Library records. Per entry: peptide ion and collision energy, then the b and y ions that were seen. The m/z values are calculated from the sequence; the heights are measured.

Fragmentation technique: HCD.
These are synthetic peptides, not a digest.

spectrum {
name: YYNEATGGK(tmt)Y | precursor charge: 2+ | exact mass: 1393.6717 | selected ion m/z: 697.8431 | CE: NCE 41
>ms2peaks
1) m/z 182.081, intensità 50 (y(1)+)
2) m/z 327.134, intensità 240 (b(2)+)
3) m/z 441.177, intensità 120 (b(3)+)
4) m/z 539.339, intensità 190 (y(2)+)
5) m/z 570.219, intensità 20 (b(4)+)
6) m/z 596.361, intensità 370 (y(3)+)
7) m/z 653.382, intensità 969 (y(4)+)
8) m/z 754.430, intensità 999 (y(5)+)
9) m/z 825.467, intensità 599 (y(6)+)
10) m/z 954.509, intensità 170 (y(7)+)
11) m/z 1068.552, intensità 150 (y(8)+)
}

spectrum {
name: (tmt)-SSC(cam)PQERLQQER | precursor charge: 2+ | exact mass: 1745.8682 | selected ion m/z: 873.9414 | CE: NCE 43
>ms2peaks
1) m/z 175.119, intensità 999 (y(1)+)
2) m/z 304.162, intensità 100 (y(2)+)
3) m/z 317.202, intensità 430 (b(1)+)
4) m/z 404.234, intensità 320 (b(2)+)
5) m/z 432.220, intensità 100 (y(3)+)
6) m/z 537.764, intensità 110 (b(7)++)
7) m/z 560.279, intensità 120 (y(4)+)
8) m/z 564.265, intensità 829 (b(3)+)
9) m/z 592.313, intensità 220 (y(9)++)
10) m/z 658.335, intensità 90 (b(9)++)
11) m/z 673.363, intensità 290 (y(5)+)
12) m/z 715.844, intensità 70 (y(11)++)
13) m/z 722.364, intensità 100 (b(10)++)
14) m/z 786.885, intensità 230 (b(11)++)
15) m/z 789.376, intensità 220 (b(5)+)
16) m/z 829.464, intensità 90 (y(6)+)
17) m/z 918.419, intensità 260 (b(6)+)
18) m/z 1572.764, intensità 120 (b(11)+)
}

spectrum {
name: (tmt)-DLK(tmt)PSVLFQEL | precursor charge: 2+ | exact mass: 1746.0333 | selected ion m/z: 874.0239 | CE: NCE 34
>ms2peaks
1) m/z 132.102, intensità 70 (y(1)+)
2) m/z 345.197, intensità 160 (b(1)+)
3) m/z 389.203, intensità 40 (y(3)+)
4) m/z 458.281, intensità 60 (b(2)+)
5) m/z 500.316, intensità 220 (b(5)++)
6) m/z 536.271, intensità 20 (y(4)+)
7) m/z 549.850, intensità 629 (b(6)++)
8) m/z 606.392, intensità 999 (b(7)++)
9) m/z 679.926, intensità 639 (b(8)++)
10) m/z 743.955, intensità 609 (b(9)++)
11) m/z 808.477, intensità 440 (b(10)++)
12) m/z 815.539, intensità 220 (b(3)+)
13) m/z 932.509, intensità 40 (y(8)+)
14) m/z 999.624, intensità 40 (b(5)+)
15) m/z 1098.692, intensità 90 (b(6)+)
16) m/z 1211.776, intensità 120 (b(7)+)
17) m/z 1289.767, intensità 20 (y(9)+)
18) m/z 1358.845, intensità 60 (b(8)+)
19) m/z 1402.851, intensità 20 (y(10)+)
20) m/z 1486.903, intensità 10 (b(9)+)
}

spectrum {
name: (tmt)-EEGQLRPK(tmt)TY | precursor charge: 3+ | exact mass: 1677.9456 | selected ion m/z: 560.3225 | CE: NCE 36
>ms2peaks
1) m/z 182.081, intensità 46 (y(1)+)
2) m/z 283.129, intensità 31 (y(2)+)
3) m/z 359.213, intensità 108 (b(1)+)
4) m/z 369.223, intensità 77 (y(4)++)
5) m/z 447.274, intensità 46 (y(5)++)
6) m/z 471.764, intensità 261 (b(6)++)
7) m/z 488.255, intensità 200 (b(2)+)
8) m/z 503.816, intensità 31 (y(6)++)
9) m/z 545.277, intensità 138 (b(3)+)
10) m/z 596.356, intensità 338 (y(8)++)
11) m/z 640.387, intensità 77 (y(3)+)
12) m/z 660.877, intensità 277 (y(9)++)
13) m/z 673.335, intensità 522 (b(4)+)
14) m/z 737.440, intensità 999 (y(4)+)
15) m/z 786.419, intensità 154 (b(5)+)
16) m/z 942.521, intensità 15 (b(6)+)
}

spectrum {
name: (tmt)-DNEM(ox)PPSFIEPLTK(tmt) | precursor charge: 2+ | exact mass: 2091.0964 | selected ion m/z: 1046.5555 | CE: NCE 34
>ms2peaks
1) m/z 345.197, intensità 210 (b(1)+)
2) m/z 376.276, intensità 360 (y(1)+)
3) m/z 459.240, intensità 140 (b(2)+)
4) m/z 477.323, intensità 260 (y(2)+)
5) m/z 588.283, intensità 579 (b(3)+)
6) m/z 590.407, intensità 30 (y(3)+)
7) m/z 679.400, intensità 290 (y(10)++)
8) m/z 687.460, intensità 999 (y(4)+)
9) m/z 735.318, intensità 470 (b(4)+)
10) m/z 816.503, intensità 210 (y(5)+)
11) m/z 832.371, intensità 40 (b(5)+)
12) m/z 929.587, intensità 90 (y(6)+)
13) m/z 1076.655, intensità 60 (y(7)+)
14) m/z 1163.687, intensità 30 (y(8)+)
15) m/z 1260.740, intensità 70 (y(9)+)
16) m/z 1276.608, intensità 40 (b(9)+)
17) m/z 1357.793, intensità 250 (y(10)+)
18) m/z 1405.651, intensità 50 (b(10)+)
}

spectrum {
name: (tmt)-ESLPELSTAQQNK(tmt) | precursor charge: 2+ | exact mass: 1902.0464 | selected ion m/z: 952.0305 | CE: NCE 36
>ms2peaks
1) m/z 359.213, intensità 430 (b(1)+)
2) m/z 376.276, intensità 240 (y(1)+)
3) m/z 446.245, intensità 999 (b(2)+)
4) m/z 490.319, intensità 270 (y(2)+)
5) m/z 559.329, intensità 689 (b(3)+)
6) m/z 618.377, intensità 220 (y(3)+)
7) m/z 656.382, intensità 40 (b(4)+)
8) m/z 672.870, intensità 20 (y(10)++)
9) m/z 729.412, intensità 70 (y(11)++)
10) m/z 746.436, intensità 170 (y(4)+)
11) m/z 785.424, intensità 260 (b(5)+)
12) m/z 817.473, intensità 140 (y(5)+)
13) m/z 898.508, intensità 110 (b(6)+)
14) m/z 918.521, intensità 110 (y(6)+)
15) m/z 985.540, intensità 60 (b(7)+)
16) m/z 1005.553, intensità 170 (y(7)+)
17) m/z 1086.588, intensità 40 (b(8)+)
18) m/z 1118.637, intensità 80 (y(8)+)
19) m/z 1157.625, intensità 40 (b(9)+)
20) m/z 1247.679, intensità 30 (y(9)+)
21) m/z 1285.684, intensità 30 (b(10)+)
22) m/z 1344.732, intensità 280 (y(10)+)
23) m/z 1413.742, intensità 20 (b(11)+)
24) m/z 1457.816, intensità 20 (y(11)+)
25) m/z 1527.785, intensità 20 (b(12)+)
26) m/z 1544.848, intensità 30 (y(12)+)
}

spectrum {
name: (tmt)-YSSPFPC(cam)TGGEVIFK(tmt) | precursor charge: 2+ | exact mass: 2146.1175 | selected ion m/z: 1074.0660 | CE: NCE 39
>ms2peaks
1) m/z 376.276, intensità 839 (y(1)+)
2) m/z 393.234, intensità 749 (b(1)+)
3) m/z 480.266, intensità 809 (b(2)+)
4) m/z 523.344, intensità 989 (y(2)+)
5) m/z 567.298, intensità 999 (b(3)+)
6) m/z 636.428, intensità 529 (y(3)+)
7) m/z 664.350, intensità 60 (b(4)+)
8) m/z 668.860, intensità 130 (y(10)++)
9) m/z 735.497, intensità 340 (y(4)+)
10) m/z 811.419, intensità 849 (b(5)+)
11) m/z 864.539, intensità 70 (y(5)+)
12) m/z 921.561, intensità 160 (y(6)+)
13) m/z 978.582, intensità 280 (y(7)+)
14) m/z 1068.502, intensità 90 (b(7)+)
15) m/z 1079.630, intensità 200 (y(8)+)
16) m/z 1169.550, intensità 40 (b(8)+)
17) m/z 1226.571, intensità 50 (b(9)+)
18) m/z 1239.661, intensità 110 (y(9)+)
19) m/z 1283.593, intensità 40 (b(10)+)
20) m/z 1336.713, intensità 619 (y(10)+)
21) m/z 1412.635, intensità 170 (b(11)+)
22) m/z 1483.782, intensità 60 (y(11)+)
23) m/z 1511.704, intensità 80 (b(12)+)
24) m/z 1580.834, intensità 130 (y(12)+)
25) m/z 1624.788, intensità 50 (b(13)+)
26) m/z 1667.866, intensità 40 (y(13)+)
27) m/z 1754.898, intensità 40 (y(14)+)
}

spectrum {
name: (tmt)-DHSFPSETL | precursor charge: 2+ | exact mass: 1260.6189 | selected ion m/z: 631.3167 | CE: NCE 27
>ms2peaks
1) m/z 132.102, intensità 70 (y(1)+)
2) m/z 233.150, intensità 230 (y(2)+)
3) m/z 345.197, intensità 30 (b(1)+)
4) m/z 358.682, intensità 130 (b(4)++)
5) m/z 362.192, intensità 30 (y(3)+)
6) m/z 407.208, intensità 80 (b(5)++)
7) m/z 449.224, intensità 10 (y(4)+)
8) m/z 450.724, intensità 120 (b(6)++)
9) m/z 482.256, intensità 90 (b(2)+)
10) m/z 515.246, intensità 529 (b(7)++)
11) m/z 546.277, intensità 569 (y(5)+)
12) m/z 565.769, intensità 490 (b(8)++)
13) m/z 569.288, intensità 170 (b(3)+)
14) m/z 693.345, intensità 60 (y(6)+)
15) m/z 716.357, intensità 999 (b(4)+)
16) m/z 900.441, intensità 60 (b(6)+)
17) m/z 1029.484, intensità 150 (b(7)+)
18) m/z 1130.532, intensità 10 (b(8)+)
}

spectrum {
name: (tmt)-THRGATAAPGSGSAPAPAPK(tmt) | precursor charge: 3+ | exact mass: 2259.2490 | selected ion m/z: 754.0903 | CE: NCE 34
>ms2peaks
1) m/z 237.168, intensità 160 (y(2)++)
2) m/z 321.213, intensità 519 (y(4)++)
3) m/z 356.731, intensità 100 (y(5)++)
4) m/z 376.276, intensità 60 (y(1)+)
5) m/z 405.258, intensità 210 (y(6)++)
6) m/z 440.776, intensità 60 (y(7)++)
7) m/z 462.764, intensità 100 (b(7)++)
8) m/z 473.328, intensità 979 (y(2)+)
9) m/z 498.283, intensità 160 (b(8)++)
10) m/z 544.366, intensità 130 (y(3)+)
11) m/z 546.809, intensità 40 (b(9)++)
12) m/z 618.836, intensità 50 (b(11)++)
13) m/z 633.356, intensità 160 (y(12)++)
14) m/z 641.418, intensità 919 (y(4)+)
15) m/z 647.347, intensità 140 (b(12)++)
16) m/z 690.863, intensità 470 (b(13)++)
17) m/z 726.381, intensità 999 (b(14)++)
18) m/z 774.908, intensità 130 (b(15)++)
19) m/z 809.508, intensità 739 (y(6)+)
20) m/z 810.426, intensità 340 (b(16)++)
21) m/z 894.471, intensità 150 (b(18)++)
22) m/z 924.521, intensità 40 (b(7)+)
23) m/z 995.558, intensità 220 (b(8)+)
24) m/z 1380.718, intensità 60 (b(13)+)
25) m/z 1451.755, intensità 130 (b(14)+)
}

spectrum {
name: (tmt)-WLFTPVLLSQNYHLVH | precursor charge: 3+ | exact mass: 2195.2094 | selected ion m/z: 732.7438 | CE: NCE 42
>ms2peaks
1) m/z 156.077, intensità 460 (y(1)+)
2) m/z 255.145, intensità 150 (y(2)+)
3) m/z 368.229, intensità 80 (y(3)+)
4) m/z 416.250, intensità 420 (b(1)+)
5) m/z 499.246, intensità 10 (y(8)++)
6) m/z 505.288, intensità 120 (y(4)+)
7) m/z 529.334, intensità 739 (b(2)+)
8) m/z 668.352, intensità 30 (y(5)+)
9) m/z 676.402, intensità 649 (b(3)+)
10) m/z 777.450, intensità 999 (b(4)+)
11) m/z 782.394, intensità 30 (y(6)+)
12) m/z 874.502, intensità 20 (b(5)+)
13) m/z 910.453, intensità 20 (y(7)+)
14) m/z 973.571, intensità 350 (b(6)+)
15) m/z 997.485, intensità 60 (y(8)+)
16) m/z 1086.655, intensità 70 (b(7)+)
17) m/z 1110.569, intensità 30 (y(9)+)
18) m/z 1223.653, intensità 20 (y(10)+)
}